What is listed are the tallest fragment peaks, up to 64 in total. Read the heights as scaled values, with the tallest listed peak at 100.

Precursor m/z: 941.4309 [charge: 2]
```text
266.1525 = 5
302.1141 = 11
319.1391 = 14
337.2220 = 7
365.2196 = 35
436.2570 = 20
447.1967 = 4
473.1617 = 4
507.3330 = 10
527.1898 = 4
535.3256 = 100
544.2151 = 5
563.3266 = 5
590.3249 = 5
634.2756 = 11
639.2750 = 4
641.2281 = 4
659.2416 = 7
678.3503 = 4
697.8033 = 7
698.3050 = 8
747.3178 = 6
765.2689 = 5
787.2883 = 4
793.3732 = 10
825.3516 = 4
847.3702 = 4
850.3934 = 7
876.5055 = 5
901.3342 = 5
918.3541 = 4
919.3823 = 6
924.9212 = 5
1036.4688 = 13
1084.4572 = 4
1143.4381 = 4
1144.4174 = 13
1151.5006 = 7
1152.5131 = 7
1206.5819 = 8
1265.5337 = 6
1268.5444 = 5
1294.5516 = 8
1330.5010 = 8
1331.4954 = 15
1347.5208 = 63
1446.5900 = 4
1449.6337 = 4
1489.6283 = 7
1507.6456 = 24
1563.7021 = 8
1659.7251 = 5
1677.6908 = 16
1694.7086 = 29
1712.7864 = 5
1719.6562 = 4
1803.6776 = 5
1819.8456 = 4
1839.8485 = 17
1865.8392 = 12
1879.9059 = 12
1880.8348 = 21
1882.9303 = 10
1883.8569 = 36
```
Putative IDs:
1. AVPPAVPTDDGWDNQNW	probable
Elemental formula: C84H116N22O28
Monoisotopic mass: 1880.8329 Da
Mass error: +7.6 ppm
Matched intensity: 49%
Backbone bonds with an ion: 7 of 16
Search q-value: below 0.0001
Observed mass: 1880.847 Da
Fragment ions: PPA internal = 266.1525, y2-NH3 = 302.1141, y2 = 319.1391, a4 = 337.2220, b4 = 365.2196, b5 = 436.2570, y3 = 447.1967, a6 = 507.3330, b6 = 535.3256, y4-NH3 = 544.2151, y5-NH3 = 659.2416, y7 = 919.3823, b12 = 1206.5819, y11-NH3 = 1330.5010, y11 = 1347.5208, y12 = 1446.5900, b15 = 1563.7021, b16-H2O = 1659.7251, y15-NH3 = 1694.7086

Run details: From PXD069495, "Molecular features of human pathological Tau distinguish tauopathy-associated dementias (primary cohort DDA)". Organism(s): Homo sapiens. Sample conditions: material: cerebral cortex; clinical group: chronic traumatic encephalopathy; extract: sarkosyl-insoluble fraction. enzyme=trypsin. The spectra were recorded on timsTOF Pro.